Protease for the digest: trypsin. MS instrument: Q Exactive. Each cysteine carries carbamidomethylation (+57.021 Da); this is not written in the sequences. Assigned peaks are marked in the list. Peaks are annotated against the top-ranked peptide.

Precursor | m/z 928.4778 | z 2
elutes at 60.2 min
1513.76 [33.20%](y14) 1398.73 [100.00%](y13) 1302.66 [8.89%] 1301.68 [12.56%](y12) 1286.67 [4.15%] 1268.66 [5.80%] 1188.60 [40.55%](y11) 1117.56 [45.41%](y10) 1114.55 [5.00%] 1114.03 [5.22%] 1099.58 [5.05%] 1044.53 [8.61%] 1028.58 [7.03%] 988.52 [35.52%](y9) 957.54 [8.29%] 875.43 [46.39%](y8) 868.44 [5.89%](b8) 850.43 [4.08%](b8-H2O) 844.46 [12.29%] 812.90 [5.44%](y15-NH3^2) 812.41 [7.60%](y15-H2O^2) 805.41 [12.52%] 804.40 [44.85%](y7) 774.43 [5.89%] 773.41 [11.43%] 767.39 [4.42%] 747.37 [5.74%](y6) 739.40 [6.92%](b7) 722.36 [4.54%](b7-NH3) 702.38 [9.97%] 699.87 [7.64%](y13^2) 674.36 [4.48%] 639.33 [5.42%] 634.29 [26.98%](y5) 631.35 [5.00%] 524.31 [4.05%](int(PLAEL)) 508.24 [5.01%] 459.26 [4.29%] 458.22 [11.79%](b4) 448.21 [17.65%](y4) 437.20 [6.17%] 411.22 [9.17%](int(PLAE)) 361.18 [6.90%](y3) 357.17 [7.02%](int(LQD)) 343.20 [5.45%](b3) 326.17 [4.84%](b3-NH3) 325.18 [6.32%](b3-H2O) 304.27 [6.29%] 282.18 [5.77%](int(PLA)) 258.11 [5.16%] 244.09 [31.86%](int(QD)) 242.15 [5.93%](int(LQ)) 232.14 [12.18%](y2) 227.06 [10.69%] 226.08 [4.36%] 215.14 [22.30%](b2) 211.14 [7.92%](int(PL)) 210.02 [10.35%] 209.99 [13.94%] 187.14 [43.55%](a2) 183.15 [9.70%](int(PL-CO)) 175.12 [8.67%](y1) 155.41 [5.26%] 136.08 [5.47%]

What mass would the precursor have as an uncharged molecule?
1854.941 Da [(m/z − 1.00728) × 2].

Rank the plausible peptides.
TLQDPLAELAGLWSEGR - firm

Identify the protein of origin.
Transcription elongation factor SPT6 (TGGT1_308890, S7W102), residues 2192 to 2208.

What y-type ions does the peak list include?
y1, y2, y3, y4, y5, y6, y7, y8, y9, y10, y11, y12, y13 and y14.